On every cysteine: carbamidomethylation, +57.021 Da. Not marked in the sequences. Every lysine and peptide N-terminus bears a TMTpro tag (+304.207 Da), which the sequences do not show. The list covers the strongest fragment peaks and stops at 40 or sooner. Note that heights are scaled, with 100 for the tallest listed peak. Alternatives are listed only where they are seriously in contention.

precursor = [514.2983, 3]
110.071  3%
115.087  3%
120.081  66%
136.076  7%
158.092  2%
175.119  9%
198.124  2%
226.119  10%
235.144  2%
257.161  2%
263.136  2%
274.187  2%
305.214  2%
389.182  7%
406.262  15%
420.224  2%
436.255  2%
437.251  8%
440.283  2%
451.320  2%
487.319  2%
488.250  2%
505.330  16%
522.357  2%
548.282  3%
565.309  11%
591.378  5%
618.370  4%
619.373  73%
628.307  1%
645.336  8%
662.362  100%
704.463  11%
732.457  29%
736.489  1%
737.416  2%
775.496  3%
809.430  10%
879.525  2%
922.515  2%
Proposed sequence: TVNLFPQYVR (confidence 99%)
Mods: only the fixed ones; Formula: C66[13C]7H114N16[15N]2O18; Calculated monoisotopic mass: 1539.8734 Da; Precursor mass error: -0.2 ppm; Cleavages seen: 9 of 9; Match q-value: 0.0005; Precursor neutral mass: 1539.873 Da
Marked peaks: y5 (662.36), b3 (619.37), imm F (120.08), b4 (732.46), b2 (505.33), b1 (406.26), a4 (704.46), y4 (565.31), int PQ (226.12), y6 (809.43), y1 (175.12), y3 (437.25), y5-NH3 (645.34), imm Y (136.08), int PQY (389.18), a3 (591.38), y4-NH3 (548.28), intact tag (305.21), y3-NH3 (420.22), int PQ-CO (198.12), y7 (922.52), b2-H2O (487.32), int PQYV (488.25), y2-NH3 (257.16), b5 (879.53), y1-NH3 (158.09), y2 (274.19)

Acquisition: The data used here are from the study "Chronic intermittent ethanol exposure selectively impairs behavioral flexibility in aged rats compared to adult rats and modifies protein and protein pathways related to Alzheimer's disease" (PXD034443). Sample organism: Rattus norvegicus. The sample: material: hippocampus; time: aged (70 weeks old at start); tmt mix: ethanol gavage and water gavage rats; fraction: 5. The proteins underwent trypsin digestion. Data acquired on Q Exactive HF.